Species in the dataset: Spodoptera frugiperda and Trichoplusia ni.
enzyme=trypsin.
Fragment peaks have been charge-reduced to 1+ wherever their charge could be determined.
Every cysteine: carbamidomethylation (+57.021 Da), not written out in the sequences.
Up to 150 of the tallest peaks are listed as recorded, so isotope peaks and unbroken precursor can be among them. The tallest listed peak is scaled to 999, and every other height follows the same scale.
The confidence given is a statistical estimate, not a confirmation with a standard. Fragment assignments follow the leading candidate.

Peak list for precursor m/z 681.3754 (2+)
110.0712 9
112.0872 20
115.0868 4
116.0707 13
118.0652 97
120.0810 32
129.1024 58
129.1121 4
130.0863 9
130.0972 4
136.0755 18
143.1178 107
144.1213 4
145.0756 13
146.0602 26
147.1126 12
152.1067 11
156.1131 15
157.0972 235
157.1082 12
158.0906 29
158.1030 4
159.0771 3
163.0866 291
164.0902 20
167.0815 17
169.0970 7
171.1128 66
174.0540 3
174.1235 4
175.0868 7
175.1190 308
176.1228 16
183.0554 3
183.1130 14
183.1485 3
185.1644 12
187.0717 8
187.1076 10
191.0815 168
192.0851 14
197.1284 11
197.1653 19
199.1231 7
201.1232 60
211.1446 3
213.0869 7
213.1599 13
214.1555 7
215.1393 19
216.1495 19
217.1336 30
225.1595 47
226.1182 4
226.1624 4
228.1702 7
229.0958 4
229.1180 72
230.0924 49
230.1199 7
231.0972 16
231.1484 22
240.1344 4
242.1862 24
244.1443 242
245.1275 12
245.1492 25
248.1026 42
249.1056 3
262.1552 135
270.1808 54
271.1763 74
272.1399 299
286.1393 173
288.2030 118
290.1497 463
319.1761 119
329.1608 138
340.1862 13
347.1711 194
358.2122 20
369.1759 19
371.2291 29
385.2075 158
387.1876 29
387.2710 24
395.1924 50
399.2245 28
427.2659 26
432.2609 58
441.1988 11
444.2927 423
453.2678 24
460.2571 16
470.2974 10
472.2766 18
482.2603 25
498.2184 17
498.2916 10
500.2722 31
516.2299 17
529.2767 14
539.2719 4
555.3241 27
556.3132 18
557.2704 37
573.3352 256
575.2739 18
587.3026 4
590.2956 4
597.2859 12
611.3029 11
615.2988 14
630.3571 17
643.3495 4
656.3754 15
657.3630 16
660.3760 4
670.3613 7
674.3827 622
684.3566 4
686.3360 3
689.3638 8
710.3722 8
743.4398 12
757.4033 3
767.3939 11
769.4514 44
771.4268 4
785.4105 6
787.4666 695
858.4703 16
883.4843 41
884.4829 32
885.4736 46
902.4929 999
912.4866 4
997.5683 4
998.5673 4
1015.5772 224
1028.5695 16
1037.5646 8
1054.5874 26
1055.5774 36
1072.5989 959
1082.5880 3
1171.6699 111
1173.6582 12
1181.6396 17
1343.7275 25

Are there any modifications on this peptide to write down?
Affirmative: oxidation to kynurenine on W1.

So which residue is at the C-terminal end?
R (arginine).

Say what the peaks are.
112.0872: immonium R-NH3
129.1024: internal-VG-CO
129.1121: immonium R
143.1178: internal-GL-CO
144.1213: internal-GL-CO+i
157.0972: internal-VG
157.1082: y1-H2O
158.0906: y1-NH3
159.0771: internal-EG-CO
163.0866: a1
164.0902: a1+i
171.1128: internal-GL
175.1190: y1
176.1228: y1+i
185.1644: internal-VL-CO
187.0717: internal-EG
197.1284: internal-LT-H2O
201.1232: internal-LD-CO
213.0869: internal-TE-H2O
213.1599: internal-VL
215.1393: internal-LT
229.1180: internal-LD
230.1199: internal-LD+i
231.0972: internal-TE
262.1552: a2
270.1808: internal-VGL
271.1763: y2-NH3
272.1399: b2-H2O
286.1393: internal-GLD
288.2030: y2
290.1497: b2
319.1761: a3
329.1608: b3-H2O
347.1711: b3
385.2075: internal-VGLD
387.1876: internal-TEGV
387.2710: y3
399.2245: internal-GLDL
427.2659: y4-NH3
432.2609: a4
444.2927: y4
460.2571: b4
555.3241: y5-H2O
556.3132: y5-NH3
557.2704: b5-H2O
573.3352: y5
656.3754: y6-H2O
670.3613: b6-H2O
674.3827: y6
769.4514: y7-H2O
787.4666: y7
885.4736: y8-NH3
902.4929: y8
997.5683: y9-H2O
998.5673: y9-H2O+i
1015.5772: y9
1054.5874: y10-H2O
1055.5774: y10-NH3
1072.5989: y10
1171.6699: y11

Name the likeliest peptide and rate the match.
W[Trp->Kynurenin]VGLDLTEGVLR [high, 90%]